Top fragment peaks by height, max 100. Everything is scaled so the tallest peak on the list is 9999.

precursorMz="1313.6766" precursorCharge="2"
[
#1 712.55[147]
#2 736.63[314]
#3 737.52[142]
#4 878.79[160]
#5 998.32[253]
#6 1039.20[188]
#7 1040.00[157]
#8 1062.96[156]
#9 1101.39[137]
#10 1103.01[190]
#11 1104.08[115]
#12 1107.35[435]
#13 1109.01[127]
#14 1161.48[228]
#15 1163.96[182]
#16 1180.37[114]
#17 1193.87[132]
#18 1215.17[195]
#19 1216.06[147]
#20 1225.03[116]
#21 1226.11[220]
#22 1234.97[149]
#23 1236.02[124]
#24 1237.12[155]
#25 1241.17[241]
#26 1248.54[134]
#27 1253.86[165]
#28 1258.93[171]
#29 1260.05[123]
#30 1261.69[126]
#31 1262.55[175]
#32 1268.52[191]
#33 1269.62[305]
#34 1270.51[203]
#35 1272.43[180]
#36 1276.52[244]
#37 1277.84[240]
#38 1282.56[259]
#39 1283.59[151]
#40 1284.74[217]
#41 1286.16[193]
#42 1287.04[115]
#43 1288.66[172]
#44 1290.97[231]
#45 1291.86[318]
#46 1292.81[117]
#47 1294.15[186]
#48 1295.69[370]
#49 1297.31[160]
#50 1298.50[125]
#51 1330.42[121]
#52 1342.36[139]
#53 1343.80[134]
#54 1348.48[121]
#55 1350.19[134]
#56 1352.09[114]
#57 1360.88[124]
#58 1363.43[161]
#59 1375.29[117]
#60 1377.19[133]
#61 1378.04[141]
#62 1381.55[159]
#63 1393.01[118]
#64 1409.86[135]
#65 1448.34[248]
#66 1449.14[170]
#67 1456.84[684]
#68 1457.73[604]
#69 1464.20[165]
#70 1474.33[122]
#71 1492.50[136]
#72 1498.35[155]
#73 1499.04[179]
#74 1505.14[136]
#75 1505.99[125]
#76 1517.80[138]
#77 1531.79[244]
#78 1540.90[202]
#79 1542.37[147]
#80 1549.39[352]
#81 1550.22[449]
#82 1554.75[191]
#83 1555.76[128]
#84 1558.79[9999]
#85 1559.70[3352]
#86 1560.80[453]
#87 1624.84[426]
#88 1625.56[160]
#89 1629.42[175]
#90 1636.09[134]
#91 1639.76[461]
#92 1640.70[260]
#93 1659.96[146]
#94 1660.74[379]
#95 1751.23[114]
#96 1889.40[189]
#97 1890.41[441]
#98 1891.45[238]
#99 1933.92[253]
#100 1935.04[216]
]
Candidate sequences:
1. LVGALSYTADSGDAAATAITTTDLVTK [70%]
2. something else [30%]
Marked peaks: y16-NH3 1531.79

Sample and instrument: The sample was obtained from Selaginella moellendorffii. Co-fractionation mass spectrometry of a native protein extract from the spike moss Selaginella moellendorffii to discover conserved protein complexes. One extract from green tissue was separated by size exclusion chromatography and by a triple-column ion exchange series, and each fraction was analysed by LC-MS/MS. Conditions of this sample: run type: fraction series; material: green tissue; extract: native protein extract, size exclusion chromatography; fraction: SEC fraction 26. The peptides come from proteins digested with trypsin. For these measurements the instrument was Orbitrap Fusion Lumos. Low-resolution MS/MS; allow 0.5 m/z on fragment masses.